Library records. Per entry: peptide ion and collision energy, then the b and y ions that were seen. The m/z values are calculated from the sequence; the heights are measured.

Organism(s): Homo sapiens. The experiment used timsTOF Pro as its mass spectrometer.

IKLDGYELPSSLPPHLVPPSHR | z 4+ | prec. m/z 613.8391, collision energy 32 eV
> 399.21 / 357 "y3+"
> 410.22 / 559 "b7++"
> 568.82 / 999 "y10++"
> 593.32 / 789 "y5+"
> 690.38 / 337 "b6+"
> 692.38 / 317 "y6+"
> 707.38 / 325 "b13++"
> 712.39 / 404 "y13++"
> 760.92 / 274 "y14++"
> 805.47 / 206 "y7+"
> 819.42 / 583 "b7+"
> 930.52 / 166 "b17++"
> 932.51 / 250 "b8+"
> 942.53 / 250 "y8+"
> 1029.56 / 389 "b9+"
> 1039.58 / 456 "y9+"
> 1136.63 / 329 "y10+"
> 1139.62 / 36 "b21++"

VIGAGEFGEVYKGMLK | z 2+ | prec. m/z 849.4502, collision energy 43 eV
> 270.18 / 838 "b3+"
> 739.42 / 999 "y6+"
> 1357.68 / 612 "y12+"
> 1485.74 / 226 "y14+"
> 1598.82 / 516 "y15+"

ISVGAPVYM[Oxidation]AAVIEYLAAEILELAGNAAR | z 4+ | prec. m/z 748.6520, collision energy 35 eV
> 431.24 / 560 "y4+"
> 488.26 / 86 "y5+"
> 559.29 / 655 "y6+"
> 614.34 / 413 "y12++"
> 672.38 / 999 "y7+"
> 801.42 / 930 "y8+"
> 914.51 / 594 "y9+"
> 1156.63 / 525 "y11+"

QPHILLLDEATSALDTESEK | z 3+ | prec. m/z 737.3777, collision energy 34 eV
> 565.81 / 548 "b10++"
> 593.28 / 491 "y5+"
> 695.37 / 617 "b13++"
> 702.43 / 514 "b6+"
> 708.30 / 388 "y6+"
> 821.39 / 999 "y7+"
> 892.43 / 725 "y8+"
> 930.54 / 166 "b8+"
> 979.46 / 622 "y9+"
> 1151.54 / 451 "y11+"

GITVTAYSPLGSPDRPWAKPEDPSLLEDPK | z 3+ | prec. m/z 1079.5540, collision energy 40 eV
> 371.23 / 321 "b4+"
> 472.28 / 506 "b5+"
> 706.38 / 314 "b7+"
> 793.41 / 617 "b8+"
> 898.49 / 444 "y8+"
> 939.49 / 364 "y16++"
> 999.53 / 284 "b19++"
> 1003.55 / 247 "b10+"
> 1045.53 / 604 "y18++"
> 1170.09 / 679 "b22++"
> 1174.10 / 376 "y21++"
> 1222.63 / 462 "y22++"
> 1239.61 / 574 "y11+"
> 1262.13 / 999 "b24++"
> 1347.67 / 549 "y24++"
> 1383.19 / 604 "y25++"
> 1433.72 / 222 "y26++"
> 1497.25 / 759 "b28++"

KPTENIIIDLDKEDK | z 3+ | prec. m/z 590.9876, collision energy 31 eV
> 391.18 / 333 "y3+"
> 431.71 / 49 "y7++"
> 456.25 / 460 "b4+"
> 488.25 / 267 "y8++"
> 519.28 / 407 "y4+"
> 570.29 / 966 "b5+"
> 601.34 / 181 "y10++"
> 634.30 / 350 "y5+"
> 683.37 / 728 "b6+"
> 747.39 / 498 "y6+"
> 796.46 / 296 "b7+"
> 821.93 / 399 "y14++"
> 862.42 / 563 "y7+"
> 975.50 / 999 "y8+"
> 1088.58 / 197 "y9+"
> 1315.71 / 193 "y11+"

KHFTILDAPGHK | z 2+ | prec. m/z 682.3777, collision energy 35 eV
> 438.25 / 861 "y4+"
> 509.28 / 844 "y5+"
> 737.39 / 698 "y7+"
> 740.45 / 999 "b6+"
> 855.47 / 612 "b7+"
> 951.53 / 629 "y9+"
> 1080.58 / 431 "b10+"
> 1098.59 / 740 "y10+"

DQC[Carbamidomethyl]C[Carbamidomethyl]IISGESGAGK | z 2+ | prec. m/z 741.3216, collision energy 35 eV
> 244.09 / 243 "b2+"
> 275.17 / 343 "y3+"
> 404.12 / 322 "b3+"
> 419.22 / 340 "y5+"
> 548.27 / 351 "y6+"
> 564.15 / 720 "b4+"
> 605.29 / 463 "y7+"
> 677.24 / 557 "b5+"
> 692.32 / 859 "y8+"
> 790.32 / 258 "b6+"
> 805.41 / 999 "y9+"
> 877.35 / 211 "b7+"
> 918.49 / 190 "y10+"
> 934.38 / 176 "b8+"
> 1063.42 / 211 "b9+"
> 1078.52 / 105 "y11+"
> 1238.55 / 440 "y12+"
> 1335.53 / 161 "b13+"